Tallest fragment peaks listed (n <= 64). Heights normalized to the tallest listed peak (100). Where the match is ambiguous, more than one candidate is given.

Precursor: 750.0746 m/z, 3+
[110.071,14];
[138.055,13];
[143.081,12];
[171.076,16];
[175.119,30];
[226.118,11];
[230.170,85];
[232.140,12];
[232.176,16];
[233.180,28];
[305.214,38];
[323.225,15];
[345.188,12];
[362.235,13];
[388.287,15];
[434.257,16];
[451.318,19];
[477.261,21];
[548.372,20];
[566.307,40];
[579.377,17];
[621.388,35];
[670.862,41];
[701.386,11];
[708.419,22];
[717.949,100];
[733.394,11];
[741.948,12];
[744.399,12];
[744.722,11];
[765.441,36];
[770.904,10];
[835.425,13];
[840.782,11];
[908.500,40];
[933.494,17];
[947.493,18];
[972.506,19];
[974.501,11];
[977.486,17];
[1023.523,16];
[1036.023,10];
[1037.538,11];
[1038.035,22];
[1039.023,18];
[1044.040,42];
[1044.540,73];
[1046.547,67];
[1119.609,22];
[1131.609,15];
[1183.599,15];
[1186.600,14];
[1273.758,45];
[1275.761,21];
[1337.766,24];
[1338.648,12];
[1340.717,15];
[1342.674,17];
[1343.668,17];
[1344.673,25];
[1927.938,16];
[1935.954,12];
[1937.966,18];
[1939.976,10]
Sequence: (tmtpro)-EETK(tmtpro)EDAEEK(tmtpro)Q 90%
Modified residues: a TMTpro tag on the N-terminus, a TMTpro tag on K4 and a TMTpro tag on K10
Formula: C77[13C]21H161N17[15N]6O35
Mass error: -1.4 ppm
Explained intensity: 16%
Bond coverage: 5 of 10
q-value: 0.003
Protein's organism: Homo sapiens
Neutral mass: 2247.202 Da
Residues whose order the peaks leave open: E2-E5, A7-E8, K10-Q11
Peak assignments:
[110.071,14] = unknown;
[138.055,13] = unknown;
[143.081,12] = unknown;
[171.076,16] = unknown;
[175.119,30] = unknown;
[226.118,11] = unknown;
[230.170,85] = unknown;
[232.140,12] = unknown;
[232.176,16] = unknown;
[233.180,28] = unknown;
[305.214,38] = whole tag;
[323.225,15] = unknown;
[345.188,12] = unknown;
[362.235,13] = unknown;
[388.287,15] = unknown;
[434.257,16] = b1+;
[451.318,19] = unknown;
[477.261,21] = unknown;
[548.372,20] = unknown;
[566.307,40] = unknown;
[579.377,17] = y2+;
[621.388,35] = unknown;
[670.862,41] = b6++;
[701.386,11] = unknown;
[708.419,22] = y3+;
[717.949,100] = unknown;
[733.394,11] = unknown;
[741.948,12] = unknown;
[744.399,12] = p-NH3+++;
[744.722,11] = unknown;
[765.441,36] = unknown;
[770.904,10] = b8++;
[835.425,13] = b9++;
[840.782,11] = unknown;
[908.500,40] = y5+;
[933.494,17] = unknown;
[947.493,18] = unknown;
[972.506,19] = unknown;
[974.501,11] = unknown;
[977.486,17] = unknown;
[1023.523,16] = y6+;
[1036.023,10] = unknown;
[1037.538,11] = unknown;
[1038.035,22] = unknown;
[1039.023,18] = unknown;
[1044.040,42] = unknown;
[1044.540,73] = unknown;
[1046.547,67] = unknown;
[1119.609,22] = unknown;
[1131.609,15] = unknown;
[1183.599,15] = unknown;
[1186.600,14] = unknown;
[1273.758,45] = unknown;
[1275.761,21] = unknown;
[1337.766,24] = unknown;
[1338.648,12] = unknown;
[1340.717,15] = b6+;
[1342.674,17] = unknown;
[1343.668,17] = unknown;
[1344.673,25] = unknown;
[1927.938,16] = unknown;
[1935.954,12] = unknown;
[1937.966,18] = unknown;
[1939.976,10] = unknown

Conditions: The sample derives from Homo sapiens. Digestion protease: trypsin. How were the spectra acquired? On Orbitrap Exploris 480, using HCD.